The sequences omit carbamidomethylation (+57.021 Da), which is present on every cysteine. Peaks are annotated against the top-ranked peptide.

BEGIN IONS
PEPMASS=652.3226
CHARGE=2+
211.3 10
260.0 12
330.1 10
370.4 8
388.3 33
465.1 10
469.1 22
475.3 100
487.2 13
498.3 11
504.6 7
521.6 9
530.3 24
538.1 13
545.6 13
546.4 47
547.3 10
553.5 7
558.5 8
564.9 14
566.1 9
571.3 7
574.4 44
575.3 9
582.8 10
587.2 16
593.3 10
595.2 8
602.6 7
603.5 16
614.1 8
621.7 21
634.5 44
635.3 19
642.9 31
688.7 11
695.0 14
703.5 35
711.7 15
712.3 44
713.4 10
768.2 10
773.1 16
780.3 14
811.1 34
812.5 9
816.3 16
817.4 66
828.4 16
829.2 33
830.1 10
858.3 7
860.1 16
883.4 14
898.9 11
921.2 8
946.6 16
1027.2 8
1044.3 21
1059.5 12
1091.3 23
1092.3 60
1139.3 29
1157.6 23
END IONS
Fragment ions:
* 330.1 = a3
* 370.4 = y3-H2O
* 388.3 = y3
* 469.1 = b4-H2O
* 475.3 = y4
* 487.2 = b4
* 530.3 = y9^2
* 574.4 = y5
* 575.3 = y5+i
* 642.9 = parent-H2O^2
* 703.5 = y6
* 712.3 = b6-H2O
* 713.4 = b6-H2O+i
* 817.4 = y7
* 946.6 = y8
* 1044.3 = b9
* 1059.5 = y9
* 1157.6 = b10 or y10-NH3
Top candidate: EDLENEVSQIK
Assignment confidence: secure
Modified residues: none | Molecular formula: C54H90N14O23 | Share of listed intensity explained: 42% | Bonds covered: 8 of 10 | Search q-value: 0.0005 | Observed mass: 1302.631 Da

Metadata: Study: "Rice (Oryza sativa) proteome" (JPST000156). In terms of species, the sample is from Oryza sativa. Enzymatic digestion was performed using trypsin. Recorded on LTQ Orbitrap. Fragments were measured at unit resolution, so match them within 0.5 m/z.